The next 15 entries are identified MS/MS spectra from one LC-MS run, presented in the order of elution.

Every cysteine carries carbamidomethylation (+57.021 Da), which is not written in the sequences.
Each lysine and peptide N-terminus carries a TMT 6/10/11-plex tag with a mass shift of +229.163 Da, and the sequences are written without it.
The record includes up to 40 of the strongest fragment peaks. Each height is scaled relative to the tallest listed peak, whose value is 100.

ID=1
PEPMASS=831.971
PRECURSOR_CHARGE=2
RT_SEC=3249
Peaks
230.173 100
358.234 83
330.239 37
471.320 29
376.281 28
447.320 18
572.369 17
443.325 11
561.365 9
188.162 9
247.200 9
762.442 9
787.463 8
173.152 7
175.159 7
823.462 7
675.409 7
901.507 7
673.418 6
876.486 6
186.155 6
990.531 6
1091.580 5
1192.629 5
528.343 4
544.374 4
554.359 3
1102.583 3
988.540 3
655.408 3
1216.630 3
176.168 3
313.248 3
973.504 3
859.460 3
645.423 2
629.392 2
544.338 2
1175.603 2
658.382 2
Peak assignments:
tag ion: 230.173
a1: 330.239
b1: 358.234
y1: 376.281
a2: 443.325
y2: 447.320
b2: 471.320
y3-NH3: 544.338
a3: 544.374
b3-H2O: 554.359
y3: 561.365
b3: 572.369
a4: 645.423
b4-H2O: 655.408
y4-NH3: 658.382
b4: 673.418
y4: 675.409
y5: 762.442
b5: 787.463
parent-NH3++: 823.462
y6-NH3: 859.460
y6: 876.486
b6: 901.507
y7-NH3: 973.504
b7: 988.540
y7: 990.531
y8: 1091.580
b8: 1102.583
y9-NH3: 1175.603
y9: 1192.629
b9: 1216.630
Best hit: QLTTNNSNNAK [secure, 99%]
PTMs: only the fixed ones; Elemental formula: C63[13C]8H121N19[15N]2O24; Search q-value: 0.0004; Source protein: Flagellin (Dhaf_4189, B8FTV4); Protein's organism: Desulfitobacterium hafniense; Order not shown by the fragments: none

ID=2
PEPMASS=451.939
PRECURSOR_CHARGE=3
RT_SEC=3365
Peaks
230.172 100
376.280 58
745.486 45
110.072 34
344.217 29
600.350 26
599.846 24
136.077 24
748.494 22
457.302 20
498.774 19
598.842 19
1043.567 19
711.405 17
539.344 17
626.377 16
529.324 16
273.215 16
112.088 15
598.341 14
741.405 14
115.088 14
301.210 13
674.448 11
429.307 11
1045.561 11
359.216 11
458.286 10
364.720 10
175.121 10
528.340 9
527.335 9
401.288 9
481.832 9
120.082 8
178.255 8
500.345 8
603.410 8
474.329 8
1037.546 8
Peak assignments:
imm. R-NH3: 112.088
imm. Y: 136.077
tag ion: 230.172
b1: 344.217
b4++: 364.720
y1: 376.280
a2: 429.307
b2: 457.302
y2: 539.344
y3: 626.377
b4-NH3: 711.405
y4: 741.405
Best hit: NLRDSYK [secure, 99%]
PTMs: only the fixed ones; Elemental formula: C54[13C]8H102N14[15N]2O17; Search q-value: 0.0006; Source protein: Corrinoid protein DSY3155 (DSY3155, Q24SP8); Protein's organism: Desulfitobacterium hafniense; Order not shown by the fragments: none

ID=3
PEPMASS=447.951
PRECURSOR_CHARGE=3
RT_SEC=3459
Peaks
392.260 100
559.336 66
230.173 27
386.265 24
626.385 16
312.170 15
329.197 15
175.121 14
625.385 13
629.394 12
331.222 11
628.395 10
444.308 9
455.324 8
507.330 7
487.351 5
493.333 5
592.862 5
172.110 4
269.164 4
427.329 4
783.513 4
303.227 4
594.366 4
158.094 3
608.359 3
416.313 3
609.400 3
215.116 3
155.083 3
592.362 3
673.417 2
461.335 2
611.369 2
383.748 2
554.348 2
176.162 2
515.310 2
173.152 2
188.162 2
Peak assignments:
int PG: 155.083
y1-NH3: 158.094
y1: 175.121
y2-NH3: 215.116
tag ion: 230.173
a1: 303.227
y3-NH3: 312.170
y3: 329.197
b1: 331.222
y5-NH3++: 383.748
y5++: 392.260
a2: 416.313
int PK-CO: 427.329
b2: 444.308
int PK: 455.324
b5++: 507.330
b3: 559.336
int PKPG: 609.400
y5: 783.513
Best hit: TLDPKPGR [secure, 99%]
PTMs: only the fixed ones; Elemental formula: C54[13C]8H106N14[15N]2O16; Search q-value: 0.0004; Source protein: RNA polymerase, sigma 54 subunit, RpoN (Dhaf_4719, B8FXW3); Protein's organism: Desulfitobacterium hafniense; Order not shown by the fragments: P4-K5, P6-G7

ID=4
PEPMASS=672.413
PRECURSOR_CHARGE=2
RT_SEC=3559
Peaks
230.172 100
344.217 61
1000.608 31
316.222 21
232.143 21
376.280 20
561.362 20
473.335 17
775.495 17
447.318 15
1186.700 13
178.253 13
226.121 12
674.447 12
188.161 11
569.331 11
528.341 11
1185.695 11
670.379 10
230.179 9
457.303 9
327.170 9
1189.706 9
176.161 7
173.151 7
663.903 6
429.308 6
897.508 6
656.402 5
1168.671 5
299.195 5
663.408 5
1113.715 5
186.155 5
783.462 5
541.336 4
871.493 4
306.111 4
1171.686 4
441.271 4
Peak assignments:
int PQ: 226.121
tag ion: 230.172
a1: 316.222
int PQT: 327.170
b1: 344.217
y1: 376.280
y2-H2O: 429.308
b2: 441.271
y2: 447.318
a3: 541.336
y3: 561.362
b3: 569.331
parent-H2O++: 663.408
parent-NH3++: 663.903
b4: 670.379
y4: 674.447
y5: 775.495
b5: 783.462
b6: 897.508
y7: 1000.608
Best hit: NPQTLNAK [secure, 99%]
PTMs: only the fixed ones; Elemental formula: C53[13C]8H104N14[15N]2O17; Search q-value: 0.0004; Source protein: Non-specific serine/threonine protein kinase (Dhaf_2499, B8FUB3); Protein's organism: Desulfitobacterium hafniense; Order not shown by the fragments: none

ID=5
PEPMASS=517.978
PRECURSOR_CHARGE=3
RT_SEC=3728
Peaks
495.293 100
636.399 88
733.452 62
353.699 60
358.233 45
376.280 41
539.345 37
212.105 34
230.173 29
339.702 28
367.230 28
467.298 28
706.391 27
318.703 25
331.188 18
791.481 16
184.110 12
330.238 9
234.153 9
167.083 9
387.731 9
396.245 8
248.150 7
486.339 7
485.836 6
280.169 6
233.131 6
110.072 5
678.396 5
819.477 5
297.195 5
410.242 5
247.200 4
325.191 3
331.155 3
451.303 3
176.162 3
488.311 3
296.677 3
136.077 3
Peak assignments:
imm. H: 110.072
imm. Y: 136.077
int PN-CO: 184.110
int PN: 212.105
tag ion: 230.173
b2++: 248.150
b3++: 296.677
y3++: 318.703
int PNI: 325.191
a1: 330.238
b4++: 353.699
b1: 358.233
y4++: 367.230
y1: 376.280
b5++: 410.242
a2: 467.298
b2: 495.293
y2: 539.345
y3: 636.399
a4: 678.396
b4: 706.391
y4: 733.452
a5: 791.481
b5: 819.477
Best hit: QHPNIPPYK [secure, 99%]
PTMs: only the fixed ones; Elemental formula: C67[13C]8H116N16[15N]2O17; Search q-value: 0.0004; Source protein: Abortive phage infection protein C-terminal domain-containing protein (Dhaf_2826, B8FXD1); Protein's organism: Desulfitobacterium hafniense; Order not shown by the fragments: none

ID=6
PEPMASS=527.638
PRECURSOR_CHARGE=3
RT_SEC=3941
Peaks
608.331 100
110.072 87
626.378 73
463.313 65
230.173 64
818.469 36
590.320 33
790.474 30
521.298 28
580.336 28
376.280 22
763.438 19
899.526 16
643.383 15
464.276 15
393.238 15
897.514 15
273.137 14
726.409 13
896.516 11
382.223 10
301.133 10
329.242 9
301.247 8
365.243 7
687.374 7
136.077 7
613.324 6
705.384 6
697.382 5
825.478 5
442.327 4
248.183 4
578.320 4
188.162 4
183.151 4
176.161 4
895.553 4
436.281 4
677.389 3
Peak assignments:
imm. H: 110.072
imm. Y: 136.077
tag ion: 230.173
int HY-CO: 273.137
int HY: 301.133
a1: 365.243
y1: 376.280
y4++: 382.223
b1: 393.238
a2: 436.281
y2: 463.313
b2: 464.276
b3: 521.298
a4: 580.336
b4-H2O: 590.320
b4: 608.331
y3: 626.378
a5: 677.389
b5-H2O: 687.374
b5: 705.384
y4: 763.438
a6: 790.474
b6: 818.469
Best hit: YAGSPIHYSK [secure, 99%]
PTMs: only the fixed ones; Elemental formula: C68[13C]8H115N15[15N]2O19; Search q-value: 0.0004; Source protein: Nuclease SbcCD subunit D (sbcD, B8FW37); Protein's organism: Desulfitobacterium hafniense; Order not shown by the fragments: none

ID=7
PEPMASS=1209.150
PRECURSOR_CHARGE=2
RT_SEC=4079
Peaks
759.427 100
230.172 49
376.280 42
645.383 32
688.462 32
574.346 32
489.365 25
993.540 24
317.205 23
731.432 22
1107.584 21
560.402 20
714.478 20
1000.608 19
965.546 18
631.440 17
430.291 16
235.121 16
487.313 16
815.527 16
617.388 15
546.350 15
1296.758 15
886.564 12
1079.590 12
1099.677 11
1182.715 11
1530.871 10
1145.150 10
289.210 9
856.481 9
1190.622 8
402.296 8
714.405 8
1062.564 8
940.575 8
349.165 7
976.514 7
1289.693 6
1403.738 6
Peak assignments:
tag ion: 230.172
int PH: 235.121
a1: 289.210
b1: 317.205
int NPH: 349.165
y1: 376.280
a2: 402.296
b2: 430.291
b3: 487.313
y2: 489.365
a4: 546.350
y3: 560.402
b4: 574.346
a5: 617.388
y4: 631.440
b5: 645.383
y5-CH4SO: 714.478
a6: 731.432
b6: 759.427
y6-CH4SO: 815.527
b7: 856.481
y7-CH4SO: 886.564
a8: 965.546
b8-NH3: 976.514
b8: 993.540
y8-CH4SO: 1000.608
a9: 1079.590
y9-CH4SO: 1099.677
b9: 1107.584
b10-CH4SO: 1190.622
b11-CH4SO: 1289.693
b12-CH4SO: 1403.738
Best hit: SLGSANPHNM(ox)VNATM(ox)AALK [secure, 99%]
PTMs: oxidation on M10 and oxidation on M15; Elemental formula: C96[13C]8H175N27[15N]2O32S2; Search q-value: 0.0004; Source protein: Small ribosomal subunit protein uS5 (rpsE, B8G1Y3); Protein's organism: Desulfitobacterium hafniense; Order not shown by the fragments: M10-M15

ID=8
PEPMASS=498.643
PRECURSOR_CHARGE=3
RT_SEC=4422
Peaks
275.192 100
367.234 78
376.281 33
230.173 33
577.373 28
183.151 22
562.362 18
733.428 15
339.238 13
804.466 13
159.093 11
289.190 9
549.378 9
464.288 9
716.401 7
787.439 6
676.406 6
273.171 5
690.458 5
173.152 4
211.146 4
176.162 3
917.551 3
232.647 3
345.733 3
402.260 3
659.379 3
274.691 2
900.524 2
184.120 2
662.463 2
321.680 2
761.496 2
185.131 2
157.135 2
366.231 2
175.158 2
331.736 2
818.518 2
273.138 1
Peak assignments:
int IA-CO: 157.135
imm. W: 159.093
int PI-CO: 183.151
b1++: 184.120
int IA: 185.131
int PI: 211.146
tag ion: 230.173
b2++: 232.647
y2-NH3++: 273.171
b3++: 289.190
a1: 339.238
b4++: 345.733
b1: 367.234
y1: 376.281
b2: 464.288
a3: 549.378
y2: 562.362
b3: 577.373
y3-NH3: 659.379
a4: 662.463
y3: 676.406
b4: 690.458
y4-NH3: 716.401
y4: 733.428
b5: 761.496
y5-NH3: 787.439
y5: 804.466
b6: 818.518
y6-NH3: 900.524
y6: 917.551
Best hit: HPIIAGNWK [secure, 99%]
PTMs: only the fixed ones; Elemental formula: C65[13C]8H114N16[15N]2O15; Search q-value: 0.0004; Source protein: Triosephosphate isomerase (tpiA, B8FXW1); Protein's organism: Desulfitobacterium hafniense; Order not shown by the fragments: none

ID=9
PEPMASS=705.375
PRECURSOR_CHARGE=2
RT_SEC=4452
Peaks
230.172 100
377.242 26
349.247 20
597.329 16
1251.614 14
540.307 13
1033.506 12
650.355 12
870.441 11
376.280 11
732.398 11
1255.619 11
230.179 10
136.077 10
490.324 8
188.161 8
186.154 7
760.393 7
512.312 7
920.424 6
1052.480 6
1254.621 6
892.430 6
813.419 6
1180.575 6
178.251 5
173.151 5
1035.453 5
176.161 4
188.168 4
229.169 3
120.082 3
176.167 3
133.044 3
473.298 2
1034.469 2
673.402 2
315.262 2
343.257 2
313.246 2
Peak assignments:
imm. F: 120.082
imm. C(cam): 133.044
imm. Y: 136.077
tag ion: 230.172
a1: 349.247
y1: 376.280
b1: 377.242
y2-NH3: 473.298
y2: 490.324
a2: 512.312
b2: 540.307
b3: 597.329
y3: 650.355
a4: 732.398
b4: 760.393
y4: 813.419
y5: 870.441
a5: 892.430
b5: 920.424
y6: 1033.506
b6: 1034.469
Best hit: FYGYCNK [secure, 99%]
PTMs: only the fixed ones; Elemental formula: C60[13C]8H98N12[15N]2O16S; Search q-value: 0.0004; Source protein: Ferric uptake regulator, Fur family (Dhaf_2982, B8FYT2); Protein's organism: Desulfitobacterium hafniense; Order not shown by the fragments: none

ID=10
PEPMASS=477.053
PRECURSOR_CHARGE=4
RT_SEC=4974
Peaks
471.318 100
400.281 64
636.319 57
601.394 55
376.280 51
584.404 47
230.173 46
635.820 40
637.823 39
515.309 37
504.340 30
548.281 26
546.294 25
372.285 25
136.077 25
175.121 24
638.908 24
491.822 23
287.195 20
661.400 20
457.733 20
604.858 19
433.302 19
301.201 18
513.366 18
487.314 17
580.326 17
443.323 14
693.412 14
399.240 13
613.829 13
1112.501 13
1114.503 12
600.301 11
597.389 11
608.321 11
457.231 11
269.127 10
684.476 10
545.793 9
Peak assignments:
tag ion: 230.173
b1: 287.195
y3++: 301.201
a2: 372.285
y1: 376.280
int LER: 399.240
b2: 400.281
a3: 443.323
b3: 471.318
y2-NH3: 487.314
b7++: 491.822
y2: 504.340
b4: 584.404
y3: 601.394
y8++: 604.858
y9++: 661.400
Best hit: GIALLERPPQPQK [secure, 99%]
PTMs: only the fixed ones; Elemental formula: C81[13C]8H151N21[15N]2O22; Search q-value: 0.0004; Source protein: CRISPR-associated exonuclease Cas4 (Dhaf_3932, B8FSF9); Protein's organism: Desulfitobacterium hafniense; Order not shown by the fragments: E6-R7, P8-Q10

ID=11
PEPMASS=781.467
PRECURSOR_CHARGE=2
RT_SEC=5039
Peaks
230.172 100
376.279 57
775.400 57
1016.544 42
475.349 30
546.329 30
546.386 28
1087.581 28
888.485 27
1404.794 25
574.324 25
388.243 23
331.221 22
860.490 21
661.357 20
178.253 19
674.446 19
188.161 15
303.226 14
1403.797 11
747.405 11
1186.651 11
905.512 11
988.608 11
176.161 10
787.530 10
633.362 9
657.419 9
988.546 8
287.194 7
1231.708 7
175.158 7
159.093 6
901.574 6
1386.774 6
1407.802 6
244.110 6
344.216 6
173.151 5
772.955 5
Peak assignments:
imm. W: 159.093
tag ion: 230.172
int GW: 244.110
a1: 303.226
b1: 331.221
y1: 376.279
b2: 388.243
y2: 475.349
a3: 546.329
y3: 546.386
b3: 574.324
a4: 633.362
y4-NH3: 657.419
b4: 661.357
y4: 674.446
a5: 747.405
parent-NH3++: 772.955
b5: 775.400
y5: 787.530
a6: 860.490
b6: 888.485
y6: 901.574
a7: 988.546
y7: 988.608
b7: 1016.544
b8: 1087.581
b9: 1186.651
y9: 1231.708
Best hit: TGWSNLQAVK [secure, 99%]
PTMs: only the fixed ones; Elemental formula: C65[13C]8H118N16[15N]2O19; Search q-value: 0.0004; Source protein: FMN-binding domain protein (Dhaf_0025, B8FXY9); Protein's organism: Desulfitobacterium hafniense; Order not shown by the fragments: none

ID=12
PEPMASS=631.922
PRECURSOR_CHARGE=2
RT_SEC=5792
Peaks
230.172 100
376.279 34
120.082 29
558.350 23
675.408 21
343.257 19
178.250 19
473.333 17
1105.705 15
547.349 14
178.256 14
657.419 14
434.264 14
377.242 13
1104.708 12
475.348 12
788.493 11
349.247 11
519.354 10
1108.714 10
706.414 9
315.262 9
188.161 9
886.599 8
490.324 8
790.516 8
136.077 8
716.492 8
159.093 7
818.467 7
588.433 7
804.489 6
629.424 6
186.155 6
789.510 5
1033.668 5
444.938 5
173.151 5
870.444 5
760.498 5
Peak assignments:
imm. F: 120.082
tag ion: 230.172
a1: 349.247
y1: 376.279
b1: 377.242
b2: 434.264
y2: 475.348
a3: 519.354
b3: 547.349
y3: 588.433
b4: 675.408
y4: 716.492
a5: 760.498
b5: 788.493
y6: 886.599
Best hit: FGIQIVK [secure, 99%]
PTMs: only the fixed ones; Elemental formula: C55[13C]8H105N11[15N]2O13; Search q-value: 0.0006; Source protein: Methyl-accepting chemotaxis sensory transducer (Dhaf_4596, B8FXJ6); Protein's organism: Desulfitobacterium hafniense; Order not shown by the fragments: none

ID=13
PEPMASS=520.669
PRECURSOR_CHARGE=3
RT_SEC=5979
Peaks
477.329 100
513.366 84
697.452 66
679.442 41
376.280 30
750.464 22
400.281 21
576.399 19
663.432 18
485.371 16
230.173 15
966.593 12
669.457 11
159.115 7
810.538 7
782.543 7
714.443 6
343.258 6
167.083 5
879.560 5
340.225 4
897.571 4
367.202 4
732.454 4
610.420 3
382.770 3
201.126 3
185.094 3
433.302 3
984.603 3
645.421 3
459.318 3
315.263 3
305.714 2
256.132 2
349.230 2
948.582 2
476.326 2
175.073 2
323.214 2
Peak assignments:
int PS-H2O: 167.083
int SS: 175.073
int PS: 185.094
int SI: 201.126
tag ion: 230.173
a1: 315.263
y4-H2O++: 323.214
b1: 343.258
y1: 376.280
b2: 400.281
y2-H2O: 459.318
y2: 477.329
a3: 485.371
b3: 513.366
y3: 576.399
b4: 610.420
y4-H2O: 645.421
y4: 663.432
a5: 669.457
b5-H2O: 679.442
b5: 697.452
y5-H2O: 732.454
y5: 750.464
a6: 782.543
b6: 810.538
b7-H2O: 879.560
b7: 897.571
b8-H2O: 966.593
b8: 984.603
Best hit: LGLPSISSVTK [secure, 99%]
PTMs: only the fixed ones; Elemental formula: C65[13C]8H128N14[15N]2O20; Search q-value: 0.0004; Order not shown by the fragments: none

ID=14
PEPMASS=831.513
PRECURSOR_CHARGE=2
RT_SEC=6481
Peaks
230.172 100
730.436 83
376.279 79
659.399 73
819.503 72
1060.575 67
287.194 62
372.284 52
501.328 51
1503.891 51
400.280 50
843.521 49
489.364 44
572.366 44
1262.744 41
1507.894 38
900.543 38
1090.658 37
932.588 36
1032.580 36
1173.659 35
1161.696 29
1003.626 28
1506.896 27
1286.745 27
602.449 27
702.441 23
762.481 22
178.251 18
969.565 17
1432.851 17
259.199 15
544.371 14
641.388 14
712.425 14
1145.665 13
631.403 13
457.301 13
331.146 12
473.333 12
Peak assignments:
tag ion: 230.172
a1: 259.199
b1: 287.194
int LGC: 331.146
a2: 372.284
y1: 376.279
b2: 400.280
a3: 473.333
y2: 489.364
b3: 501.328
a4: 544.371
b4: 572.366
y3: 602.449
a5: 631.403
b5-H2O: 641.388
b5: 659.399
a6: 702.441
b6-H2O: 712.425
b6: 730.436
y4: 762.481
y5: 819.503
b7: 843.521
b8: 900.543
y6: 932.588
y7: 1003.626
a9: 1032.580
b9: 1060.575
y8: 1090.658
a10: 1145.665
y9: 1161.696
b10: 1173.659
y10: 1262.744
b11: 1286.745
Best hit: GITASALGCLLK [secure, 99%]
PTMs: only the fixed ones; Elemental formula: C68[13C]8H134N16[15N]2O20S; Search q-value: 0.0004; Source protein: CTP synthase (pyrG, Q24MK9); Protein's organism: Desulfitobacterium hafniense; Order not shown by the fragments: none

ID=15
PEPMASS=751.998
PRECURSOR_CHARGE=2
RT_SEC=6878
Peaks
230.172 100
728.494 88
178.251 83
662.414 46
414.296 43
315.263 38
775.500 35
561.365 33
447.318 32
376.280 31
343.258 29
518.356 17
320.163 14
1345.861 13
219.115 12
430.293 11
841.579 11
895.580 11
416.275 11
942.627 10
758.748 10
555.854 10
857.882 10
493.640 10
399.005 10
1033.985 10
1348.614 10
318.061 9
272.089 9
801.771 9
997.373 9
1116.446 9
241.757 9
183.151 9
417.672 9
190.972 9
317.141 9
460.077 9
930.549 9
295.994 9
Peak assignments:
int AF: 219.115
tag ion: 230.172
a1: 315.263
int AFT: 320.163
b1: 343.258
y1: 376.280
b2: 414.296
y2-NH3: 430.293
y2: 447.318
y3: 518.356
b3: 561.365
b4: 662.414
y5: 728.494
b5: 775.500
y6: 841.579
y7: 942.627
Best hit: IAFTLPLAAK [secure, 99%]
PTMs: only the fixed ones; Elemental formula: C67[13C]8H125N13[15N]2O16; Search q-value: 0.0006; Source protein: Stage 0 sporulation protein A homolog (Dhaf_1567, B8FP92); Protein's organism: Desulfitobacterium hafniense; Order not shown by the fragments: P6-L7

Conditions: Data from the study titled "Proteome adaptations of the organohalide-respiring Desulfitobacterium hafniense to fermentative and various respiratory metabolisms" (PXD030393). Sample species: Desulfitobacterium hafniense DCB-2. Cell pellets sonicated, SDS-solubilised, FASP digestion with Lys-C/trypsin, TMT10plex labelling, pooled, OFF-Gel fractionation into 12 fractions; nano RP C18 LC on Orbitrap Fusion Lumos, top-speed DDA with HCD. Sample details: strain: DCB-2; material: cells; extract: OFF-Gel peptide fraction; fraction: 12. The digesting enzyme was trypsin. Instrument: Orbitrap Fusion Lumos, HCD.